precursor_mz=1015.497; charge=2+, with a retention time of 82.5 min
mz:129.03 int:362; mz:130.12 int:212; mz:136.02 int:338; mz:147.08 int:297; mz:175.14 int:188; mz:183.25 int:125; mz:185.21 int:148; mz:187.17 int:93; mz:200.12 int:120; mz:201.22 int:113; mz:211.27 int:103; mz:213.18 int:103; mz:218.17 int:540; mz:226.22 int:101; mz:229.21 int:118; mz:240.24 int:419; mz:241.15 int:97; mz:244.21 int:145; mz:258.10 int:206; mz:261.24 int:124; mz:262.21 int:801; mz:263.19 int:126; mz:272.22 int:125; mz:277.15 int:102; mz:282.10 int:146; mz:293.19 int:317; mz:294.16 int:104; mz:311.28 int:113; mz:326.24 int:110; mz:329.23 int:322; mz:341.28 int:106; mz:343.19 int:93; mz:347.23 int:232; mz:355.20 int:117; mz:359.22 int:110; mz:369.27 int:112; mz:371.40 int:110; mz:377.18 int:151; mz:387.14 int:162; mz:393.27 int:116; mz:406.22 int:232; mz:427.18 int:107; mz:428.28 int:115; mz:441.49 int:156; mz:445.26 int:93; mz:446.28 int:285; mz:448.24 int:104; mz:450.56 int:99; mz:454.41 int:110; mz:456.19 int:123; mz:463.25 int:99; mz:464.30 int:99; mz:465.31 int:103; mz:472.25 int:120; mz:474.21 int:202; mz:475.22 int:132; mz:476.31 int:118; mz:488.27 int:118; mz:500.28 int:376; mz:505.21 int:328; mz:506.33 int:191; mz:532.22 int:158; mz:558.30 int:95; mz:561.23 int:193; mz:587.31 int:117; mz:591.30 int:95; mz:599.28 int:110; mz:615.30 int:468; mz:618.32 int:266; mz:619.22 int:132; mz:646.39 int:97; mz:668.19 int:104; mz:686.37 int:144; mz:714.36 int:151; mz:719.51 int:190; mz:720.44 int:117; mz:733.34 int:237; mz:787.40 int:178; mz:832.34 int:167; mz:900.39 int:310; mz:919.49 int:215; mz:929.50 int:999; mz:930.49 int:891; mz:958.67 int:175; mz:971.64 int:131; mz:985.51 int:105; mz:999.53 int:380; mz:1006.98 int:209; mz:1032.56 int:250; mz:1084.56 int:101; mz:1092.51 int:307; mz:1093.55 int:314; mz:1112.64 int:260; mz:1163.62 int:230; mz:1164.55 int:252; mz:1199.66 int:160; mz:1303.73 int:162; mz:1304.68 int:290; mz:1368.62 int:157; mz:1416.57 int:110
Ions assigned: 136.02 (imm. Y); 175.14 (y1); 258.10 (b3); 262.21 (y2); 377.18 (y3); 393.27 (a4); 448.24 (y4); 465.31 (y9++); 505.21 (y5); 532.22 (b5-H2O); 618.32 (y6); 619.22 (y6 isotope); 719.51 (y7); 832.34 (y8); 929.50 (y9); 1092.51 (y10); 1163.62 (y11)
Peptide call: GSIYELGM(ox)AYPLTLGADSR (0.98)
Molecular formula: C89H140N22O30S
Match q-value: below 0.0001
Measured neutral mass: 2028.979 Da
Residues whose order the peaks leave open: G1-I3, Y4-M8

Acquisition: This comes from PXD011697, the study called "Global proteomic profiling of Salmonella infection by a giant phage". Origin (species): Salmonella phage SPN3US. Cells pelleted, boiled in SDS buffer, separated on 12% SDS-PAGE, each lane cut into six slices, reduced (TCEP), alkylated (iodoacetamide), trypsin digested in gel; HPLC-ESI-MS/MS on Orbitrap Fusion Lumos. Sample details: material: cells; medium: M9CA medium with glucose. The protease used was trypsin. Note that the instrument was Orbitrap Fusion Lumos. MS2 resolution: low (0.5 m/z tolerance).